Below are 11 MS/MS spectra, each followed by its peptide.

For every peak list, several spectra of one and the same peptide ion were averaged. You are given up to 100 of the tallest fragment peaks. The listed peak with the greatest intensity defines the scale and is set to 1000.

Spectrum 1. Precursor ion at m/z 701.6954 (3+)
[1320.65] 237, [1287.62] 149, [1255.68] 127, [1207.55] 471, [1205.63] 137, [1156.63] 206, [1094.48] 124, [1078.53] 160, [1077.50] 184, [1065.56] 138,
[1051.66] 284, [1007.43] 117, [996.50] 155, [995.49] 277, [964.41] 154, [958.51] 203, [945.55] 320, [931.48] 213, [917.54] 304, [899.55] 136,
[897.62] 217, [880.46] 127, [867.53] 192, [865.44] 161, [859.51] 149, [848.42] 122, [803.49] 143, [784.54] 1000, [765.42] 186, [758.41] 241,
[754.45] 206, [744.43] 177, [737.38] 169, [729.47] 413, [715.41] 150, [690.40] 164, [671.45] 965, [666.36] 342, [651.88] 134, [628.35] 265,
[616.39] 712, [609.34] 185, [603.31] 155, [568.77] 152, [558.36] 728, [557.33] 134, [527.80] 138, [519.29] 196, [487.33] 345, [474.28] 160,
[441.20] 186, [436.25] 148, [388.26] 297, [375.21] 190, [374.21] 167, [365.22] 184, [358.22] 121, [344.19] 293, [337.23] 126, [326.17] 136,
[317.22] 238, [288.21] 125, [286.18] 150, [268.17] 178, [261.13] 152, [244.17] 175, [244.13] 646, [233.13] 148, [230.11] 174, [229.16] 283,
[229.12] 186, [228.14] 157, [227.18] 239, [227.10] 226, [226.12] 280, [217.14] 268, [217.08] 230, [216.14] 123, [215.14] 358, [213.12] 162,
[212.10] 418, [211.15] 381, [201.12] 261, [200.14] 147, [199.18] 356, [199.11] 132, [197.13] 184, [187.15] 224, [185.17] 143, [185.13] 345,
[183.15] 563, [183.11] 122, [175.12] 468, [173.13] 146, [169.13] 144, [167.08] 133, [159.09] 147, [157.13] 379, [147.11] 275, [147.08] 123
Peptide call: ALTFGNLDDPNSEISQLLR
ID confidence: very likely
Alternatives: none close
Identified fragments:
175.12,y1
288.21,y2
616.39,y5
729.47,y6
945.55,y8
1156.63,y10
185.13,b2
286.18,b3
268.17,b3-H2O
157.13,a2

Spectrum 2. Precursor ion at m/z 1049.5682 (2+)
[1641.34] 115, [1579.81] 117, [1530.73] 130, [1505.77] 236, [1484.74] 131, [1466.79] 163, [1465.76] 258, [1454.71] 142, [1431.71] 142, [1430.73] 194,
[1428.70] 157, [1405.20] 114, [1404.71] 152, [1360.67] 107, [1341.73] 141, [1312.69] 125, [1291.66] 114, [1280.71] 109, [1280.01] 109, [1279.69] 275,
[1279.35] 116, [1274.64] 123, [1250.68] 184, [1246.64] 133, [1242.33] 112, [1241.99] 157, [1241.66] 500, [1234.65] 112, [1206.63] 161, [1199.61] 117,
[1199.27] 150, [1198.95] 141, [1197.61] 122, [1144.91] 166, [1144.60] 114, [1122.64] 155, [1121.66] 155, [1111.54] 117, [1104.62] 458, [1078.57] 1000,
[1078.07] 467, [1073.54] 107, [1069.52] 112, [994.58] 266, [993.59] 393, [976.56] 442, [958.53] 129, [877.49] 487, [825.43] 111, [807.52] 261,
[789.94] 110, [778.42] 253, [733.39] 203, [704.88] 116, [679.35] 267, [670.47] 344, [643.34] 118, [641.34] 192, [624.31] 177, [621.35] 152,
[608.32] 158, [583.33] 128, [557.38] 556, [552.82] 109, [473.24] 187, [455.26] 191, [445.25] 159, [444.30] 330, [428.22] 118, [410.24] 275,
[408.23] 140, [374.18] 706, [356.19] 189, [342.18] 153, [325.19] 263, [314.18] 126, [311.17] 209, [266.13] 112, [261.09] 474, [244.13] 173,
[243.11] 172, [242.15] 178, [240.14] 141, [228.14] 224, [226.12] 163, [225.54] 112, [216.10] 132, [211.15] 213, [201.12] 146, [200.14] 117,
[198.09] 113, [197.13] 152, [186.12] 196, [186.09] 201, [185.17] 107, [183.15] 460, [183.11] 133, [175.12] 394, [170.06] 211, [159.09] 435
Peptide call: VLSGYLGSAEQGEHILGIVR
ID confidence: near certain
Alternatives: none close
Identified fragments:
175.12,y1
444.30,y4
557.38,y5
670.47,y6
807.52,y7
993.59,y9
1121.66,y10
1250.68,y11
704.88,y13^2
1465.76,y14
733.39,y14^2
789.94,y15^2
1291.66,b13
1428.70,b14
976.56,y9-NH3
1104.62,y10-NH3
552.82,y10-NH3^2
1144.60,b12-H2O
185.17,a2
198.09,internal GSA-H2O
216.10,internal GSA

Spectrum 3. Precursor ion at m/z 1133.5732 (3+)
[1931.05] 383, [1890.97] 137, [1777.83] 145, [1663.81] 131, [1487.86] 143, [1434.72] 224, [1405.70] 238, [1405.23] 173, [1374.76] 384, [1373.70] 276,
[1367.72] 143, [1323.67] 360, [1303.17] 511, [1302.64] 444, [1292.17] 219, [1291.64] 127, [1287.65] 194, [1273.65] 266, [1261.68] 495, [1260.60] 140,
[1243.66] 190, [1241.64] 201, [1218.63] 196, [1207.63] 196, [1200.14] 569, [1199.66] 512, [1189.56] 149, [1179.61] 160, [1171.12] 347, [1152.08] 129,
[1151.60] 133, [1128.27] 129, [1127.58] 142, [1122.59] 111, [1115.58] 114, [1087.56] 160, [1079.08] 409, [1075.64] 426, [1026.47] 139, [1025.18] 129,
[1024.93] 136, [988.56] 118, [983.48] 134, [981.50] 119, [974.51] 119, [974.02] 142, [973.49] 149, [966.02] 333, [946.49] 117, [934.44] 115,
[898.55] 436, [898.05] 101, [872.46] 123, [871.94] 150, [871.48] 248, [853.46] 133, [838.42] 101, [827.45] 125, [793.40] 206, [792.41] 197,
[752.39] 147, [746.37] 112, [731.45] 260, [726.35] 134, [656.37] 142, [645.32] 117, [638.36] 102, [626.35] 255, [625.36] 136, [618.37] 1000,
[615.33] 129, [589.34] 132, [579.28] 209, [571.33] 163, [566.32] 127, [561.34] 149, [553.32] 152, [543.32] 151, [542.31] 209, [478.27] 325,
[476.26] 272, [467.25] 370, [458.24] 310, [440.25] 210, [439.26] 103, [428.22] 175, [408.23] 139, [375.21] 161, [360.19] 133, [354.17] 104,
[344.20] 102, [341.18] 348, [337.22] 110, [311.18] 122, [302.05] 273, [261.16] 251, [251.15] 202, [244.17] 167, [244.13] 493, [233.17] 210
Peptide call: FLNTLYTMGPSPEPN[Deamidated]M[Oxidation]TILWSEKLPLNFK
ID confidence: very likely
Alternatives: none close
Identified fragments:
408.23,y3
618.37,y5
731.45,y6
988.56,y8
1075.64,y9
1261.68,y10
1374.76,y11
1487.86,y12
974.51,y16^2
1087.56,y18^2
1179.61,y20^2
1273.65,y22^2
1405.70,y24^2
261.16,b2
375.21,b3
476.26,b4
589.34,b5
752.39,b6
853.46,b7
1663.81,b15
1243.66,y10-H2O
1931.05,y16-NH3
966.02,y16-NH3^2
1079.08,y18-NH3^2
1122.59,y19-NH3^2
1171.12,y20-NH3^2
1241.64,y22-CH4SO^2
1373.70,y24-CH4SO^2
458.24,b4-H2O
571.33,b5-H2O
233.17,a2
561.34,a5
1127.58,precursor-H2O^3

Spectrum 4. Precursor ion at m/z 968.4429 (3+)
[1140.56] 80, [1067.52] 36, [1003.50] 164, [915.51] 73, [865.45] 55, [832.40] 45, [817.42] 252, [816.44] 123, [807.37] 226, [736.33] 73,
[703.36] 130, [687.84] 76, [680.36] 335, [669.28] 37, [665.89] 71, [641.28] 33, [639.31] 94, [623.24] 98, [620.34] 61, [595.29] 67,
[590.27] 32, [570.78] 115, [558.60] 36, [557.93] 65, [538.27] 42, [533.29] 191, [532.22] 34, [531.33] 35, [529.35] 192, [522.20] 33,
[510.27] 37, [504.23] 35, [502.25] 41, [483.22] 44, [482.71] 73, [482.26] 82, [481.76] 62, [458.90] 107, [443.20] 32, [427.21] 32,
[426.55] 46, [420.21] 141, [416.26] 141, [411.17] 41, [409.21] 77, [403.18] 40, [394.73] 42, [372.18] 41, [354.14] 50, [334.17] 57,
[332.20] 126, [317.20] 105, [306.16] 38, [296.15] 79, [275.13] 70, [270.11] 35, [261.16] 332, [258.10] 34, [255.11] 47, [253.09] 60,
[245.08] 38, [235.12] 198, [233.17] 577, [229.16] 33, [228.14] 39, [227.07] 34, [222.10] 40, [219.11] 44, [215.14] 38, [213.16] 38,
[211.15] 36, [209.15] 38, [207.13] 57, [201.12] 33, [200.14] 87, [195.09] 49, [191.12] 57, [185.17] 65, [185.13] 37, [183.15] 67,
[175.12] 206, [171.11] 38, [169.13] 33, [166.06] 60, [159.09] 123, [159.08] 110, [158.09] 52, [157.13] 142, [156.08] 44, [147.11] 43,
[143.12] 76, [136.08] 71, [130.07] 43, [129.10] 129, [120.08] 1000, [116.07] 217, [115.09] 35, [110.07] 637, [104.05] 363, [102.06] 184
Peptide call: LFAITDHGPDM[Oxidation]EDAPHHWHFINMR
ID confidence: near certain
Alternatives: none close
Identified fragments:
175.12,y1
306.16,y2
420.21,y3
533.29,y4
680.36,y5
817.42,y6
409.21,y6^2
1003.50,y7
502.25,y7^2
1140.56,y8
570.78,y8^2
639.31,y9^2
687.84,y10^2
261.16,b2
332.20,b3
1067.52,b10
158.09,y1-NH3
403.18,y3-NH3
233.17,a2
157.13,internal AI-CO
185.13,internal AI
191.12,internal FA-CO
195.09,internal HG
200.14,internal IN-CO
207.13,internal PH-CO
215.14,internal IT
219.11,internal FA
227.07,internal ED-H2O
228.14,internal IN
235.12,internal PH
245.08,internal ED
253.09,internal DH
270.11,internal GPD
275.13,internal HH
354.14,internal TDH
372.18,internal PHH
411.17,internal TDHG
102.06,immonium E
104.05,immonium M
110.07,immonium H
120.08,immonium F
159.09,immonium W

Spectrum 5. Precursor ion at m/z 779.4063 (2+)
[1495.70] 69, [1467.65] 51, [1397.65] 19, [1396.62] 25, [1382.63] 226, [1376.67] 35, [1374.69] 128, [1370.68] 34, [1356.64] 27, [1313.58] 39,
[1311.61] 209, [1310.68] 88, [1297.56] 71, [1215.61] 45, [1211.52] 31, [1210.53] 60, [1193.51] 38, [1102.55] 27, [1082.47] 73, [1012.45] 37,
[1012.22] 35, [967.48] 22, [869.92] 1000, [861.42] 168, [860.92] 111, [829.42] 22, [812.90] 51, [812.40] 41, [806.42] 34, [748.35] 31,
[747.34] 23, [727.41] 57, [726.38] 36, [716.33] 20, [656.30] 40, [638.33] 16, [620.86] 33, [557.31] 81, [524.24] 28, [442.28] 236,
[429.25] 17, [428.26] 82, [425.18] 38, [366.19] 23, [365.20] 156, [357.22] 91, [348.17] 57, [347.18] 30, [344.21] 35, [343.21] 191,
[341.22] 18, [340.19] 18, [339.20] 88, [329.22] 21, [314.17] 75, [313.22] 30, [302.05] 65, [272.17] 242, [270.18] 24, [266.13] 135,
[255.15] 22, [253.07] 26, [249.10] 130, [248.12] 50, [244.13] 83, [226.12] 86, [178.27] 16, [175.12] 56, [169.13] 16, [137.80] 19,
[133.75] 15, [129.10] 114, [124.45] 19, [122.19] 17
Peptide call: DKLATQC[Carbamidomethyl]GLDIAPR
ID confidence: near certain
Alternatives: none close
Identified fragments:
175.12,y1
272.17,y2
343.21,y3
244.13,b2
357.22,b3
428.26,b4
1102.55,b10
1215.61,b11
255.15,y2-NH3
226.12,b2-H2O
339.20,b3-H2O
340.19,b3-NH3
329.22,a3
344.21,y3 isotope
429.25,b4 isotope

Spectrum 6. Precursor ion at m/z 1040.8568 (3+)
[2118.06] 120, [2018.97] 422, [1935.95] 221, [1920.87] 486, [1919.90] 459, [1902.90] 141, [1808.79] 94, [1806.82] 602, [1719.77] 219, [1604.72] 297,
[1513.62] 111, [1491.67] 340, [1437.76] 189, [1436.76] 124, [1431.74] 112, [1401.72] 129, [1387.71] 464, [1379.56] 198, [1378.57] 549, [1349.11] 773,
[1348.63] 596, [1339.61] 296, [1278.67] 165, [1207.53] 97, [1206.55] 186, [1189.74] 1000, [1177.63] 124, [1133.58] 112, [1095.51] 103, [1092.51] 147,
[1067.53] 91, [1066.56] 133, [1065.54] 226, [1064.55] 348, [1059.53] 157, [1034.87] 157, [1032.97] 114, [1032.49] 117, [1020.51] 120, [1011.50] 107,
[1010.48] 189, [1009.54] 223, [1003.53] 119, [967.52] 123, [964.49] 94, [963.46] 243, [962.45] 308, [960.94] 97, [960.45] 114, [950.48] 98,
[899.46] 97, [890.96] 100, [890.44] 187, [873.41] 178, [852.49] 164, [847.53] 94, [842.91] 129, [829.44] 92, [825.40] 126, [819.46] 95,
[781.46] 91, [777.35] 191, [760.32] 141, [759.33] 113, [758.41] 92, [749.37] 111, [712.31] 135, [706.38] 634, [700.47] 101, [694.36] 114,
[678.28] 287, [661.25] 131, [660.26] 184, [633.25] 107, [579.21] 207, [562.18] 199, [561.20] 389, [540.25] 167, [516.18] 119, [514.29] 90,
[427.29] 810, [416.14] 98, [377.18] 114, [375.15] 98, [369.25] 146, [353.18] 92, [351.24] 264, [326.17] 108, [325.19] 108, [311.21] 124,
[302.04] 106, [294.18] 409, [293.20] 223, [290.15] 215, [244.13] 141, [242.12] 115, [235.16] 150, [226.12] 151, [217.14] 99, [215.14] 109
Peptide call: GTTPQEEIKHALSEYSATIMNIPLSDFK
ID confidence: very likely
Alternatives: none close
Identified fragments:
294.18,y2
706.38,y6
819.46,y7
1064.55,y9
1177.63,y10
1278.67,y11
1436.76,y13
842.91,b15^2
899.46,y16-H2O^2
242.12,b3-H2O
963.46,b18-H2O^2
1020.51,b19-NH3^2
1034.87,precursor-H2O^3
1065.54,y9 isotope
1437.76,y13 isotope

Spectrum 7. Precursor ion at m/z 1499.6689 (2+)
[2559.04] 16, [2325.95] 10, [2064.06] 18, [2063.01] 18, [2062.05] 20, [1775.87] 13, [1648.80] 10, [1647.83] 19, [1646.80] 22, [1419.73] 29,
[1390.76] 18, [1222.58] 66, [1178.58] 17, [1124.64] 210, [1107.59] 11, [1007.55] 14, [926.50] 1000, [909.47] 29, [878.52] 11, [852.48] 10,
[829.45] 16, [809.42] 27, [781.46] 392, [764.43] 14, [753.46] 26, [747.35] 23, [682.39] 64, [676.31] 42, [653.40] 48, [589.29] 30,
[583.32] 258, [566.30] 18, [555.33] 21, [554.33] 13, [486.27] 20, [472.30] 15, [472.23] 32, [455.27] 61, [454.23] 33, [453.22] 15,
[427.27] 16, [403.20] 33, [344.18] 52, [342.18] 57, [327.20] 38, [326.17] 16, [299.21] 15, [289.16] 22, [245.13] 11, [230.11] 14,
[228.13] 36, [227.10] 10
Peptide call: GGIVINDSCQTSDPDIYAIGECASWNNR
ID confidence: very likely
Alternatives: none close
Identified fragments:
289.16,y2
403.20,y3
589.29,y4
676.31,y5
747.35,y6
2559.04,y23
228.13,b3
327.20,b4
554.33,b6
299.21,a4

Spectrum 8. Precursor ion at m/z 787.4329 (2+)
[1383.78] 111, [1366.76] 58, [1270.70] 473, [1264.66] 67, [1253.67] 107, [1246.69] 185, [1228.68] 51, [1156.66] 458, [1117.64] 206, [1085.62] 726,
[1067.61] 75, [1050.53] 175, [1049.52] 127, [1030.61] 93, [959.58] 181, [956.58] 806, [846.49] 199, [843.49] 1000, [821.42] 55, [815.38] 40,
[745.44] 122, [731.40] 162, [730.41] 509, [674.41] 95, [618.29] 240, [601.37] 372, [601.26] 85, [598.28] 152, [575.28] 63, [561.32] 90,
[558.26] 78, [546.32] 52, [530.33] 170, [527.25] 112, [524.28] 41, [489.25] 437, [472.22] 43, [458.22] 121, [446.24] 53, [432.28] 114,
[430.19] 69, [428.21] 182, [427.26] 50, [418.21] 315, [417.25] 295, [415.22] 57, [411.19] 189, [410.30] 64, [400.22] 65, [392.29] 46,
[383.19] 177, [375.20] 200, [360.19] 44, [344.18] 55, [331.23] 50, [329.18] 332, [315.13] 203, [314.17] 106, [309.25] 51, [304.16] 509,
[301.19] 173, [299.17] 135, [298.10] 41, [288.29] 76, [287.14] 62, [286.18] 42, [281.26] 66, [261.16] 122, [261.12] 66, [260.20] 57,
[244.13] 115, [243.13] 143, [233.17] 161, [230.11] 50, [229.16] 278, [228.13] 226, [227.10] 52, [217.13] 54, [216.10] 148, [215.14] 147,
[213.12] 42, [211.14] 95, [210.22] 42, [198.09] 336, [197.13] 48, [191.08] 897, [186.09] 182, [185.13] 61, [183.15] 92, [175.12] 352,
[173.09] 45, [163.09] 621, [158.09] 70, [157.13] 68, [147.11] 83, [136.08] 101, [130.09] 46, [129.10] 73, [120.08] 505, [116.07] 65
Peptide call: [Carbamyl]-FLNAEIIEAILER
ID confidence: near certain
Alternatives: none close
Identified fragments:
175.12,y1
417.25,y3
530.33,y4
601.37,y5
730.41,y6
843.49,y7
956.58,y8
1085.62,y9
1156.66,y10
1383.78,y12
191.08,b1
304.16,b2
418.21,b3
489.25,b4
618.29,b5
1270.70,b11
158.09,y1-NH3
287.14,y2-NH3
400.22,y3-NH3
1067.61,y9-H2O
1366.76,y12-NH3
472.22,b4-NH3
601.26,b5-NH3
1253.67,b11-NH3
163.09,a1
157.13,internal AI-CO
185.13,internal AI
186.09,internal NA
215.14,internal EI-CO
228.13,internal LN
243.13,internal EI
299.17,internal LNA
314.17,internal AEI
315.13,internal NAE
427.26,internal AEII
428.21,internal LNAE
120.08,immonium F

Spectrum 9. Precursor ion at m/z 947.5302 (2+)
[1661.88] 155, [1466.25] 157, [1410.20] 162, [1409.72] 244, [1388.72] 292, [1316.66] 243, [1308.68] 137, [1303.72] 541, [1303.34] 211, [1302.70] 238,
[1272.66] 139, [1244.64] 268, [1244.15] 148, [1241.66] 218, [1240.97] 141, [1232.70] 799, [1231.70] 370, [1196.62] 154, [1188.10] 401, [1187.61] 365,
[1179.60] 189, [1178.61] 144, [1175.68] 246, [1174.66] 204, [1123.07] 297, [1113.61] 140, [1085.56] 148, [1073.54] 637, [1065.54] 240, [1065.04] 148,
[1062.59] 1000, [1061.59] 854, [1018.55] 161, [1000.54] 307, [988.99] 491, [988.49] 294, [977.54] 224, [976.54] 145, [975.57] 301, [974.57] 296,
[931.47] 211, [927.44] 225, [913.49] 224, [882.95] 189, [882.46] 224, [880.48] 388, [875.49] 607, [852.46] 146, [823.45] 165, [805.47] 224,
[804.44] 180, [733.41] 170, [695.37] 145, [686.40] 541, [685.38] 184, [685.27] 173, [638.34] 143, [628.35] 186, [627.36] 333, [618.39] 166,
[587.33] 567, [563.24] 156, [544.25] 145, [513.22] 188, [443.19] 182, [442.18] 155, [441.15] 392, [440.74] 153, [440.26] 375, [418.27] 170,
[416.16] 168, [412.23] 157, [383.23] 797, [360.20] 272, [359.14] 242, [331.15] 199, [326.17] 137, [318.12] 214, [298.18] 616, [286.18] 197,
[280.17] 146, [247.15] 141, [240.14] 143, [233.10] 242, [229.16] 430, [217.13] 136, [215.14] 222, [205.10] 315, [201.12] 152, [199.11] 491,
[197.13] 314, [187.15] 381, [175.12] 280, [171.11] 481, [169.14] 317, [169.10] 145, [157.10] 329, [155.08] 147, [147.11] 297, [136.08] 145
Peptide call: ISPELLQISPEVQEALK
ID confidence: very likely
Alternatives: none close
Identified fragments:
147.11,y1
913.49,y8
1000.54,y9
1113.61,y10
1241.66,y11
201.12,b2
298.18,b3
280.17,b3-H2O
1061.59,b10-NH3
1062.59,b10-NH3 isotope

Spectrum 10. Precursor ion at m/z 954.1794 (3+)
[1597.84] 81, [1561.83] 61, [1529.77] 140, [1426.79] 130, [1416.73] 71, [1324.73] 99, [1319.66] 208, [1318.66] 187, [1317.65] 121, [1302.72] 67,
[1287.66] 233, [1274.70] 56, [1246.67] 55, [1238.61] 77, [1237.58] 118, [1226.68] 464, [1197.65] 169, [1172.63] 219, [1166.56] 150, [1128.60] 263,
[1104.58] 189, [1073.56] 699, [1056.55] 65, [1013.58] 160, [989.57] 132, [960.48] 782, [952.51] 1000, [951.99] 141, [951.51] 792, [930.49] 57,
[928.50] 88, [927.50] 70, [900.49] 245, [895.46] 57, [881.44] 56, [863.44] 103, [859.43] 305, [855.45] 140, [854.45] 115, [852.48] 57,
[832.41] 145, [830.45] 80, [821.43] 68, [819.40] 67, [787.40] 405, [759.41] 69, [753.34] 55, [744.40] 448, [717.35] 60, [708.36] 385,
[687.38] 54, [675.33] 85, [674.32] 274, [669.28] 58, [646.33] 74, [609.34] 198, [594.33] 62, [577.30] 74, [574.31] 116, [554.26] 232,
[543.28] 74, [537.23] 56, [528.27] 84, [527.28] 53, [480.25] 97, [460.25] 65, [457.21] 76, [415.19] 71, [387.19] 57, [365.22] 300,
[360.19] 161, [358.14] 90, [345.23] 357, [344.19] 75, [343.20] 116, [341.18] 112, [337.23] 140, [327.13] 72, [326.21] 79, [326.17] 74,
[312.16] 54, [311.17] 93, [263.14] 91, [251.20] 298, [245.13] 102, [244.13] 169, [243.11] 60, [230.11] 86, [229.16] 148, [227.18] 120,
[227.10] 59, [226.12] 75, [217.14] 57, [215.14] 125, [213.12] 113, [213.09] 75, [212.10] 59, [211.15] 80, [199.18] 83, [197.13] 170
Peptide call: KVGMTRIFTEDGVSIPVTVIEVEANR
ID confidence: very likely
Alternatives: none close
Identified fragments:
360.19,y3
717.35,y6
830.45,y7
1226.68,y11
1426.79,y13
1172.63,y21^2
211.15,b2-NH3
1317.65,b12-H2O
1318.66,b12-NH3
1416.73,b13-H2O
1128.60,b21-NH3^2
1319.66,b12-NH3 isotope

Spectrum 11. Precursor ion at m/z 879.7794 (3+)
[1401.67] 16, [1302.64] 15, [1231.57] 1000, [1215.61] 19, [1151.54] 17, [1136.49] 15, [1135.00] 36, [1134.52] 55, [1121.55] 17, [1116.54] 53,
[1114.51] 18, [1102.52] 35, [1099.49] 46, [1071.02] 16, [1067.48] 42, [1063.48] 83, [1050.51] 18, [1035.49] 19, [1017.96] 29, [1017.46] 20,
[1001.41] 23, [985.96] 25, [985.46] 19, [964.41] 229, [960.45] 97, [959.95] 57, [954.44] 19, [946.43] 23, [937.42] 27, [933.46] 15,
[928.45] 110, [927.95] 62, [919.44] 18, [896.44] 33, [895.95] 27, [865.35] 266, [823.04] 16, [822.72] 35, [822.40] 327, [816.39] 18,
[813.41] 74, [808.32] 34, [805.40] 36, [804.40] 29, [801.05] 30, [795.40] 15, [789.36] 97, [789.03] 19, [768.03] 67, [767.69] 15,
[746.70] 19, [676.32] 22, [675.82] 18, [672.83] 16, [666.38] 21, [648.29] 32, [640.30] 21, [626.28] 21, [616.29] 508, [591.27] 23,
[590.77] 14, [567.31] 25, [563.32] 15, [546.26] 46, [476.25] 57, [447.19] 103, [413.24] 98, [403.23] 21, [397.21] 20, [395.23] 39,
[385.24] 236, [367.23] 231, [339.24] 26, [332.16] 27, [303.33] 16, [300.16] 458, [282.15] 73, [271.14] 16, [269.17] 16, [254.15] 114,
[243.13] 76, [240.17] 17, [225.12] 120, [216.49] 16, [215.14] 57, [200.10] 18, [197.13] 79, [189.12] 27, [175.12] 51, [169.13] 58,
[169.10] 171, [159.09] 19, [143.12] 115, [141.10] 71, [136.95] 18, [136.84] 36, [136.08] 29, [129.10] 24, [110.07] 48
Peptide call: TC[Carbamidomethyl]HAAIIARELGIPAVVGC[Carbamidomethyl]GDATER
ID confidence: near certain
Alternatives: none close
Identified fragments:
175.12,y1
476.25,y4
591.27,y5
648.29,y6
808.32,y7
865.35,y8
964.41,y9
1063.48,y10
1134.52,y11
1231.57,y12
616.29,y12^2
672.83,y13^2
1401.67,y14
822.40,y16^2
813.41,y16-H2O^2
141.10,internal PA-CO
169.10,internal PA
215.14,internal EL-CO
225.12,internal EL-H2O
243.13,internal EL
282.15,internal ELG-H2O
300.16,internal ELG
367.23,internal PAVV
413.24,internal ELGI
110.07,immonium H

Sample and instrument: Sample organism: Escherichia coli. Method used for fragmentation: HCD.